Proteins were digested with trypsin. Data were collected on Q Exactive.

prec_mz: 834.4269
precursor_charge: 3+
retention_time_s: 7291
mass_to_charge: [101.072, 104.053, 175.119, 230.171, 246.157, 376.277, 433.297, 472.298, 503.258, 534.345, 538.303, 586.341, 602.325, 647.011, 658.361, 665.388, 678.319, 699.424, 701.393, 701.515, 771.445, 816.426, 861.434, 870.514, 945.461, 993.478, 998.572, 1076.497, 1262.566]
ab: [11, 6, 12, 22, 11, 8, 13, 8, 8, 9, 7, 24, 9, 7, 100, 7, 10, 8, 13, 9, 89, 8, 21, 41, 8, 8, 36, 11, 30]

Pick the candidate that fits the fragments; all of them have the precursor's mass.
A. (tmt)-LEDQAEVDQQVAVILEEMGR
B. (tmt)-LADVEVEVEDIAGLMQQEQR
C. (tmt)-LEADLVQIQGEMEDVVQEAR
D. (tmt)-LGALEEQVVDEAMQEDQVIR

C
Count the b and y ions that match: 2 for A, 1 for B, 14 for C and 1 for D.

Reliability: 0.99
Peak identities: 175.119 -> y(1), 246.157 -> y(2), 503.258 -> y(4), 602.325 -> y(5), 701.393 -> y(6), 816.426 -> y(7), 945.461 -> y(8), 1076.497 -> y(9), 1262.566 -> y(11), 472.298 -> b(2), 658.361 -> b(4), 771.445 -> b(5), 870.514 -> b(6), 998.572 -> b(7), 101.072 -> immonium Q, 104.053 -> immonium M, 230.171 -> whole tag